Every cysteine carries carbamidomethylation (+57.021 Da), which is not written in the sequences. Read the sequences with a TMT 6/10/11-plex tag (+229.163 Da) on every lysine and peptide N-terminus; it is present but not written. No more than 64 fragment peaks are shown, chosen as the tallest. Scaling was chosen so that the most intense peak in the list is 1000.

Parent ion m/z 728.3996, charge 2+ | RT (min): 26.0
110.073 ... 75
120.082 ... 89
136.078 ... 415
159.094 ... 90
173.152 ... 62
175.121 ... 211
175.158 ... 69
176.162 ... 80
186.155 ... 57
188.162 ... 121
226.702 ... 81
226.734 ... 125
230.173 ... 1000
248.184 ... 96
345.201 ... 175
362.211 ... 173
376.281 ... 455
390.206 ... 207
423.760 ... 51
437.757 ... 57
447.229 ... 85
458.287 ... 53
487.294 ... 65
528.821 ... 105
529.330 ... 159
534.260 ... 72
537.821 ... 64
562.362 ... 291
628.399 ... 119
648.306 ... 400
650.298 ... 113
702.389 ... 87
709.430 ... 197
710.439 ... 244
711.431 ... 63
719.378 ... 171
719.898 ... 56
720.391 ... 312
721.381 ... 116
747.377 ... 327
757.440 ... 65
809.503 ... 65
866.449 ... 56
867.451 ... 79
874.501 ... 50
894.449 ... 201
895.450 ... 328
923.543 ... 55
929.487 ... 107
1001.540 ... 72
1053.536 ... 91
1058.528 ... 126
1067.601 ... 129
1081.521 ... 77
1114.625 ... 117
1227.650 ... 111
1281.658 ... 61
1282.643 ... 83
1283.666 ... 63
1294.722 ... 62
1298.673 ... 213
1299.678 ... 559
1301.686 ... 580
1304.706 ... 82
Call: CGSNVFWK 99%
Molecular formula: C61[13C]8H104N14[15N]2O16S
Error: +6.9 ppm
Backbone bonds with an ion: 7 of 7
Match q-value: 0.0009
From protein: Photosystem I reaction center subunit N, chloroplastic (PSAN, P49107)
Species: Arabidopsis thaliana
Precursor neutral mass: 1454.785 Da
Stretches of unproven order: none
Ion assignments: 230.173 -> cleaved tag, 376.281 -> y1, 648.306 -> b4, 747.377 -> b5, 562.362 -> y2, 390.206 -> b1, 894.449 -> b6, 709.430 -> y3, 362.211 -> a1, 719.378 -> a5, 159.094 -> imm W, 120.082 -> imm F, 447.229 -> b2, 534.260 -> b3, 719.898 -> prec-NH3++, 866.449 -> a6

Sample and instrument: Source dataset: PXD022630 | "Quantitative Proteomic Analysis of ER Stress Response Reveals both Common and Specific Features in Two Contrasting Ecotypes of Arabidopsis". The sample comes from Arabidopsis thaliana. Recorded for this sample: material: whole seedlings. The digest was prepared with trypsin. For these measurements the instrument was Q Exactive and fragmentation was done by HCD.